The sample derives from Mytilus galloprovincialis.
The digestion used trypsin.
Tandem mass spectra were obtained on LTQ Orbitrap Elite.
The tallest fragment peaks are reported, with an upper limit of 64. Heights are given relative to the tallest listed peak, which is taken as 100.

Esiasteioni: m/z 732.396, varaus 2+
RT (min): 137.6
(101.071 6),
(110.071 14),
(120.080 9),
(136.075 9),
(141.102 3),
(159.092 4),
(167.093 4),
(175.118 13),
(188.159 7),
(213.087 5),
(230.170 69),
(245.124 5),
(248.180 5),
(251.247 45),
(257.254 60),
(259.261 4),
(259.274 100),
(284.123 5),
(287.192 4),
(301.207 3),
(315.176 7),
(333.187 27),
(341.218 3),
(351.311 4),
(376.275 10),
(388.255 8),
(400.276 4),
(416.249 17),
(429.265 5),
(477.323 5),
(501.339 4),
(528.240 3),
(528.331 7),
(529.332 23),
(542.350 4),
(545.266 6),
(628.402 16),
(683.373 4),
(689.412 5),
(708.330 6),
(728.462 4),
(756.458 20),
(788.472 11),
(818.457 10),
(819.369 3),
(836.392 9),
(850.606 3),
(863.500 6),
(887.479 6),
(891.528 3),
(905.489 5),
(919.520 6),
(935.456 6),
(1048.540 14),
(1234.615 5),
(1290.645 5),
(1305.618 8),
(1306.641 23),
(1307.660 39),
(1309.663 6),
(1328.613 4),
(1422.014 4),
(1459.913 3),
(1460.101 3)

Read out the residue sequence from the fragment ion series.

A precursor at m/z 732.396 with charge 2+ means a neutral mass of 1462.777 Da.

With water plus a proton (19.018) as the starting point, the y ladder from the C-terminus reads:
y1 175.118: +156.100 = R
y3 333.187: +158.069 = possibly A + S, or G + T
y5 545.266: +212.079 = possibly D + P
y6 708.330: +163.064 = Y
y7 836.392: +128.062 = Q
y8 935.456: +99.064 = V
y9 1048.540: +113.084 = L/I
Remainder from the last y ion to MH+: 415.24 = W with the terminal +229.16

In the b series, reading runs from the N-terminus and begins at a proton (1.007):
b1 416.249: +415.242 = W with the terminal +229.16
b2 529.332: +113.083 = L/I
b3 628.402: +99.070 = V
b4 756.458: +128.056 = Q
b5 919.520: +163.062 = Y

Together the steps give [+229.1629]-WLVQY[212.079 Da][158.069 Da]R, with each open stretch written as its mass. L = Leu or Ile.

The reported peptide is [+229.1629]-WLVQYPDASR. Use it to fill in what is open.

212.079 = PD (calculated 212.080)
158.069 = AS (calculated 158.069)
The peptide's calculated mass is 1462.777 Da.

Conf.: almost certain, 99%
Assignments:
- 101.071: imm(Q)
- 136.075: imm(Y)
- 159.092: imm(W)
- 175.118: y1
- 230.170: whole tag
- 245.124: y2-17
- 284.123: int(PDA)
- 315.176: y3-18
- 333.187: y3
- 341.218: int(LVQ)
- 388.255: a1
- 416.249: b1
- 501.339: a2
- 528.240: y5-17
- 529.332: b2
- 545.266: y5
- 628.402: b3
- 708.330: y6
- 728.462: a4
- 756.458: b4
- 819.369: y7-17
- 836.392: y7
- 891.528: a5
- 919.520: b5
- 935.456: y8
- 1048.540: y9